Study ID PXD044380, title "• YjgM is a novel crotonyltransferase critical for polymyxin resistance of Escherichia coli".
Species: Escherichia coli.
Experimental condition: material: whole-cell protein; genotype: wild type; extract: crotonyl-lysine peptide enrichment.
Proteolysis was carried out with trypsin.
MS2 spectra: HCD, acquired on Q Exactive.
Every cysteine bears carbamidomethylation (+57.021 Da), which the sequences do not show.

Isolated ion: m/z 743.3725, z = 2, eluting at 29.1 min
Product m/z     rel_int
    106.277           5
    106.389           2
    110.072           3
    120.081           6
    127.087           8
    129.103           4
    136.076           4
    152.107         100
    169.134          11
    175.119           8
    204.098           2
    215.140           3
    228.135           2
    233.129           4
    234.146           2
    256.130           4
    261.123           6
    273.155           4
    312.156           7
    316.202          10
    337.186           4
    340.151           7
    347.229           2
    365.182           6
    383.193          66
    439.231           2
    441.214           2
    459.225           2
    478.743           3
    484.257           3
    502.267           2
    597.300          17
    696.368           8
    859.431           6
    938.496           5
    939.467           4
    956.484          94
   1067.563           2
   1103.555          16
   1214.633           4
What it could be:
1. ADK[+68.0262]FPYVGTTYR [confident]
Formula: C70H100N16O20; Precursor error: +0.3 ppm; Intensity explained: 57%; Cleavages seen: 7 of 11; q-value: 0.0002; Neutral mass: 1484.730 Da
Fragment annotation: 956.484 (y8) | 383.193 (b3) | 597.300 (y5) | 1103.555 (y9) | 696.368 (y6) | 175.119 (y1) | 312.156 (internal-DK[+68.0262]) | 859.431 (y7) | 261.123 (internal-PY) | 365.182 (b3-H2O) | 120.081 (F immonium) | 233.129 (internal-PY-CO) | 136.076 (Y immonium) | 478.743 (y8++) | 439.231 (y3) | 459.225 (internal-DK[+68.0262]F)